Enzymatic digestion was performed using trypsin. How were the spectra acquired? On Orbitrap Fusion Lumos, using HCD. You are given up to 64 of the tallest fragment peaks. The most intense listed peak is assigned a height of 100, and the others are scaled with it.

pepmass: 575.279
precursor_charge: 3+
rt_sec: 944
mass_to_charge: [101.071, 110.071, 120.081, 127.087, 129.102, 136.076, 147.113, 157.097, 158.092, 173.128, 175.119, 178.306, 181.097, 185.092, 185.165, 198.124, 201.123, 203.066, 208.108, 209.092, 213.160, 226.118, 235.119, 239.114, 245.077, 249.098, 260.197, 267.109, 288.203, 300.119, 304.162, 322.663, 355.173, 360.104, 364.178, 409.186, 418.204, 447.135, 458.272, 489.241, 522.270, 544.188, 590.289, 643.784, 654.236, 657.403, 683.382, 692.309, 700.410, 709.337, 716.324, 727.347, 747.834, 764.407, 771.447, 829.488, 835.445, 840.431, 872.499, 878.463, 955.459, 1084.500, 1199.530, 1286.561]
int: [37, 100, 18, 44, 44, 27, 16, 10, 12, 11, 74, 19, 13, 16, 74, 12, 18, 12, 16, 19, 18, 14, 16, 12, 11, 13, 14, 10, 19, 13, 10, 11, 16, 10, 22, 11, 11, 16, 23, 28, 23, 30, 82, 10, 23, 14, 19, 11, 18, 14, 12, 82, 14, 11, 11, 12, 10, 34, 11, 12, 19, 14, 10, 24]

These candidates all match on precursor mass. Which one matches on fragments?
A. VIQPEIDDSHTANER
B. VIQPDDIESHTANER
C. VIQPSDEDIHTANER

C, peptide VIQPSDEDIHTANER. Matched b and y ions stand at 11 for A, 11 for B and 15 for C.

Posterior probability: 99%
Peak identities: 175.119 y1, 304.162 y2, 418.204 y3, 489.241 y4, 590.289 y5, 727.347 y6, 364.178 y6(2+), 840.431 y7, 955.459 y8, 1084.500 y9, 1199.530 y10, 1286.561 y11, 643.784 y11(2+), 692.309 y12(2+), 213.160 b2, 158.092 y1-NH3, 709.337 y6-H2O, 355.173 y6-H2O(2+), 185.165 a2, 157.097 int(PS-CO), 185.092 int(PS), 198.124 int(QP-CO), 203.066 int(SD), 226.118 int(QP), 239.114 int(HT), 245.077 int(DE), 300.119 int(PSD), 360.104 int(DED), 447.135 int(SDED), 544.188 int(PSDED), 101.071 imm. Q, 110.071 imm. H